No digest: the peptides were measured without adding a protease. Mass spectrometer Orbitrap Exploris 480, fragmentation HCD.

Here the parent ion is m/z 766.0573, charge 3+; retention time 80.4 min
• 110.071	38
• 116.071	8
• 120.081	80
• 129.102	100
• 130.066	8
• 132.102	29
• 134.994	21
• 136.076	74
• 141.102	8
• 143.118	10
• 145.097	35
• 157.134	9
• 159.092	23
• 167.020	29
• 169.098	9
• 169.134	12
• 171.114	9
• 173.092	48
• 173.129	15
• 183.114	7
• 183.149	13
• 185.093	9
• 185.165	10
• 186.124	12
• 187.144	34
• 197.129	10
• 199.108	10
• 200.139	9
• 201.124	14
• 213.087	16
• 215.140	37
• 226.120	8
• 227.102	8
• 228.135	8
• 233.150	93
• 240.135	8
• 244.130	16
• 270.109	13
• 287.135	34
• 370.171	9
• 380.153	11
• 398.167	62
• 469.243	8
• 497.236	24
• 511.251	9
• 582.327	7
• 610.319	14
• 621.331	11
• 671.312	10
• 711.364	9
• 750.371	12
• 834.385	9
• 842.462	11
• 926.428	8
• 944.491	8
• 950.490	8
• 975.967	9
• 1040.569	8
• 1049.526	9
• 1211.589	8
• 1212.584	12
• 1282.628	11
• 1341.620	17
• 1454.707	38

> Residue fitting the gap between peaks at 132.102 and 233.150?
The match is threonine (T): gap 101.048, residue mass 101.048.

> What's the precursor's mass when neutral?
2295.150 Da, i.e. (m/z − 1.00728) × 3.

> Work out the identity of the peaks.
y1	132.10
y2	233.15
y8	842.46
b2	173.09
b3	244.13
b9	834.39
b12	1212.58
b13	1341.62
b13++	671.31
b14	1454.71
b18++	926.43
b19++	975.97
y2-H2O	215.14
b3-H2O	226.12
a2	145.10
internal PDG	270.11
internal PDGQ	398.17
internal PDGQV	497.24
internal PDGQVI	610.32
imm Y	136.08

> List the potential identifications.
TAASSSSLEKSYELPDGQVITI (confident, 99%)

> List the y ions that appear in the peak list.
y1, y2 and y8.